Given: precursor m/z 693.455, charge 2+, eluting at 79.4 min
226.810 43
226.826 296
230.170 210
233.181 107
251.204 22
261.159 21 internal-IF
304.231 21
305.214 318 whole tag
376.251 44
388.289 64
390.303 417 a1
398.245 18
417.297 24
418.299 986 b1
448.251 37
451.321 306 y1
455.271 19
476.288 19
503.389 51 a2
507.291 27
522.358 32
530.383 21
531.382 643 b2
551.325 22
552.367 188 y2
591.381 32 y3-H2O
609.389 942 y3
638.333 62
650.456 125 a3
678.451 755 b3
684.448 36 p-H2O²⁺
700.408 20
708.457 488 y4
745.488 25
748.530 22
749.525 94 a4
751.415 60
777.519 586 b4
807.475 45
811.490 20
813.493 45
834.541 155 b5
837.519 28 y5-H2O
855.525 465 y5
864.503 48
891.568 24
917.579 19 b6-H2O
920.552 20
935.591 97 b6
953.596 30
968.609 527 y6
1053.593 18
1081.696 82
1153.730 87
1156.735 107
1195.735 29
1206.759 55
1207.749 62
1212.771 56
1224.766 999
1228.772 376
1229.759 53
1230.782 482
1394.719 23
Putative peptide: (tmtpro)-LIFVGTK(tmtpro) (0.50) or (tmtpro)-ILFVGTK(tmtpro) (0.50)
I/L variants: identical fragment masses.
Measured neutral mass: 1384.895 Da
Probable second peptide in the scan: (tmtpro)-AMMLLAK(tmtpro) (2+, m/z 693.43): 507.29 b2; 522.36 y2; 638.33 b3; 748.53 y4; 751.42 b4; 864.50 b5

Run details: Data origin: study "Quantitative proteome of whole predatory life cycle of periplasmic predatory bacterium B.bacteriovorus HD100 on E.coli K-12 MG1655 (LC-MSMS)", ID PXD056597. The biological source of the sample is Bdellovibrio bacteriovorus HD100. The sample: strain: HD100 and K-12 MG1655; material: cell pellet; genotype: wild type; medium: Ca/HEPES buffer. Peptides were produced with trypsin as the protease. Analysis was carried out on Orbitrap Fusion Lumos.